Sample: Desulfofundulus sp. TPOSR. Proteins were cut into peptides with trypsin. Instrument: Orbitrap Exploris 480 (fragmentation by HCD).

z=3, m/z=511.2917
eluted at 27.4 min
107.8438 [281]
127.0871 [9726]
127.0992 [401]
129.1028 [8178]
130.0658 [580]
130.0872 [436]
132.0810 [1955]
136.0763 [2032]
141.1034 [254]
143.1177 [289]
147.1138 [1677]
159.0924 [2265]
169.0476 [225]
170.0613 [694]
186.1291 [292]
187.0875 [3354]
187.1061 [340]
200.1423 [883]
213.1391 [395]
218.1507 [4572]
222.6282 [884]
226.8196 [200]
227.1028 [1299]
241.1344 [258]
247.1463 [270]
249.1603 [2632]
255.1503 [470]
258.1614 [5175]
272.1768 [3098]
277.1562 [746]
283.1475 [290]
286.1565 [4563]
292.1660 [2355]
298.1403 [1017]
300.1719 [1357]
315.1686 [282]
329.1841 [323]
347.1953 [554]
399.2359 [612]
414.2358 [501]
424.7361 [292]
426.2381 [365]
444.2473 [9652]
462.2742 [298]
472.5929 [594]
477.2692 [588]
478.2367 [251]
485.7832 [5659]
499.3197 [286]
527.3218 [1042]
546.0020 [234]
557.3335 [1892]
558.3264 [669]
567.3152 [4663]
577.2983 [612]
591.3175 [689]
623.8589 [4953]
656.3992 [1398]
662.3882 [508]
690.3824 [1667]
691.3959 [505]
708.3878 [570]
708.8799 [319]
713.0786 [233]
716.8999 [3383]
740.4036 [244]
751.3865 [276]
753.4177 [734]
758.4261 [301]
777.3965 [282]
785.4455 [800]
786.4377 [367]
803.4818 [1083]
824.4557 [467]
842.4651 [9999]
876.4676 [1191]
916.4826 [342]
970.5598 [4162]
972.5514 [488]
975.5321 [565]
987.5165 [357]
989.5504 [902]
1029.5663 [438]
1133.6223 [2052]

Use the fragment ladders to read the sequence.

With m/z 511.2917 and charge 3+, the precursor has a neutral mass of 1530.853 Da.

Beginning at water plus a proton (19.018), read the y ions from the C-terminus:
y1 147.1138: +128.0960 = K
y2 218.1507: +71.0369 = A
y3 347.1953: +129.0446 = E
y4 444.2473: +97.0520 = P
y5 557.3335: +113.0862 = L/I
y6 656.3992: +99.0657 = V
y7 785.4455: +129.0463 = E
y8 842.4651: +57.0196 = G
y9 970.5598: +128.0947 = K
y10 1133.6223: +163.0625 = Y
Interval from the last y ion to the full peptide (MH+): 398.24 = an open gap

b-ion series, N-terminus onward, starting at 1.007 (a proton):
b2 286.1565: +285.1492 = possibly E + R, or V + W (order not shown)
b3 399.2359: +113.0794 = L/I
b ion 876.4676: +477.2317 = an open gap
b ion 975.5321: +99.0645 = V

Sequence with mass gaps: [gap 285.1492]LYKGEVLPEAK. Read L as L or I.

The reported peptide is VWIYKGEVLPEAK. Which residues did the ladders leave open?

- VW: calculated 285.148, observed 285.1492
Peptide mass: 1530.845 Da (calculated).

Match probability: 99%
Fragment matches:
129.1028	y1-H2O+
130.0872	y1-NH3+
136.0763	imm(Y)
147.1138	y1+
159.0924	imm(W)
200.1423	y2-H2O+
218.1507	y2+
222.6282	y4++
227.1028	int PE
249.1603	int IY-CO
258.1614	a2+
272.1768	int WI-CO
277.1562	int IY
286.1565	b2+
292.1660	int YK
298.1403	int PEA
300.1719	int WI
315.1686	int KGE
329.1841	y3-H2O+
347.1953	y3+
399.2359	b3+
414.2358	int KGEV
426.2381	y4-H2O+
444.2473	y4+
462.2742	int IYKG
477.2692	y9-NH3++
485.7832	y9++
557.3335	y5+
567.3152	y10++
623.8589	y11++
656.3992	y6+
708.3878	y12-NH3++
716.8999	y12++
785.4455	y7+
824.4557	y8-H2O+
842.4651	y8+
876.4676	b7+
970.5598	y9+
975.5321	b8+
1133.6223	y10+